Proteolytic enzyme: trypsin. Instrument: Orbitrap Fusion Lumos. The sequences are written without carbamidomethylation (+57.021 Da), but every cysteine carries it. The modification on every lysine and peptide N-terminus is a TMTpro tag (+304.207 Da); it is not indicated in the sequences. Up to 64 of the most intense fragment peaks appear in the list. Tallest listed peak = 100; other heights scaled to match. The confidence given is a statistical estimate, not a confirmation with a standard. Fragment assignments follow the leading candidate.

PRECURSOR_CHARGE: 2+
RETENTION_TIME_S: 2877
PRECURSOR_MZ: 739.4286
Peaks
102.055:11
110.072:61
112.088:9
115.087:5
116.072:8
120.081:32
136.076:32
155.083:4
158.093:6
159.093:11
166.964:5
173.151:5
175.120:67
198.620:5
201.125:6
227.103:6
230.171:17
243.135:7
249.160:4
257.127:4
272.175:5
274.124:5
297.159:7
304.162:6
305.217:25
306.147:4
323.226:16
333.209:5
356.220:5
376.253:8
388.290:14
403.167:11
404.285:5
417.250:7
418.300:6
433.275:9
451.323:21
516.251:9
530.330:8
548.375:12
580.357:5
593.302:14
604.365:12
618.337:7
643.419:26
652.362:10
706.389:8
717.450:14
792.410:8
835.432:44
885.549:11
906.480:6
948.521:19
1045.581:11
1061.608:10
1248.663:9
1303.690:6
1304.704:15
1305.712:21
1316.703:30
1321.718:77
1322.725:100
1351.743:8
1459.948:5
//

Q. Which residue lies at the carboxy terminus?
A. Arginine [R].

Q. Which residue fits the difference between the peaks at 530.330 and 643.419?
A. Gap 113.089: leucine or isoleucine (L/I), residue mass 113.084.

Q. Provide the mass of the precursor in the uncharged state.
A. 1476.843 Da, which is the difference m/z − 1.00728 multiplied by 2.

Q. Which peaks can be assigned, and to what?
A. 175.120 (y1 +R), 304.162 (y2 +E), 417.250 (y3 +L), 530.330 (y4 +L), 643.419 (y5 +L), 885.549 (y7 +LE), 1045.581 (y8 +C), 433.275 (b1 +Q), 593.302 (b2 +C), 706.389 (b3 +L), 835.432 (b4 +E), 948.521 (b5 +L), 1061.608 (b6 +L), 158.093 (y1-NH3), 356.220 (int. LEL), 403.167 (int. CLE), 516.251 (int. CLEL), 102.055 (imm(E)), 112.088 (imm(R-NH3)), 305.217 (cleaved tag)

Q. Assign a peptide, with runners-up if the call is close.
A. QCLELLLER
Posterior probability: 0.99
Could also be: none

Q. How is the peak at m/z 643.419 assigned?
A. m/z 643.419 is due to y5, that is, the last 5 residues (LLLER), charge 1+.

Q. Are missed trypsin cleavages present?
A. Missed cleavages: none.